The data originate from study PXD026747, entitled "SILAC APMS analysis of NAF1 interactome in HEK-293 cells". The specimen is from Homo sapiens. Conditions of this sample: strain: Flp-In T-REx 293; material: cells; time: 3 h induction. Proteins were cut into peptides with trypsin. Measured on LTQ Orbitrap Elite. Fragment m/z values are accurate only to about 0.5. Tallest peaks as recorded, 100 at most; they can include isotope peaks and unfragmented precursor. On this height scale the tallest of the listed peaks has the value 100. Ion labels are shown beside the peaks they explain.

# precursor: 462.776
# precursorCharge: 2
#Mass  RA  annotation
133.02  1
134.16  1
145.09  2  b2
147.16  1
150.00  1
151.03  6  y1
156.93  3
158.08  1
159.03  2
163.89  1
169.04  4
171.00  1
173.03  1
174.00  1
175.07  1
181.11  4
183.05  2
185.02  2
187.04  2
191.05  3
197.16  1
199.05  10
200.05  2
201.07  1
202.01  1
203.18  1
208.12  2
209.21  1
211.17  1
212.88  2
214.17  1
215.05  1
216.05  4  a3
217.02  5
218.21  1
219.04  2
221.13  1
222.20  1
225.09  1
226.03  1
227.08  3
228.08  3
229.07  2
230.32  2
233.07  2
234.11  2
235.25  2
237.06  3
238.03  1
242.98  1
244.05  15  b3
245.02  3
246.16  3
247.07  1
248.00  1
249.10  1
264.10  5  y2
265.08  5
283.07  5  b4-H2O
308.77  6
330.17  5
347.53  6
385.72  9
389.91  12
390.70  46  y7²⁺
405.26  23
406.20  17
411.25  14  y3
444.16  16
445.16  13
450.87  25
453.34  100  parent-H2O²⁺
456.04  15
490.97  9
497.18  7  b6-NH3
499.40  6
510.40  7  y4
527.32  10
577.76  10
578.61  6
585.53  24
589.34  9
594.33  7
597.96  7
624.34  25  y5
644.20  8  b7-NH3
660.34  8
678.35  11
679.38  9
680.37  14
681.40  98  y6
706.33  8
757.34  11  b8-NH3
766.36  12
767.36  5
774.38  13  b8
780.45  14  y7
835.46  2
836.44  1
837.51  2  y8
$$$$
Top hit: SGVGNVFIK[+4.0251] 99%
Mods: a SILAC label on K9
Theoretical neutral mass: 923.5378 Da
Intensity explained: 49%
Cleavages seen: 8 of 8
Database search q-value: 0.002
Precursor neutral mass: 923.537 Da
Order not fixed by the main ion series: none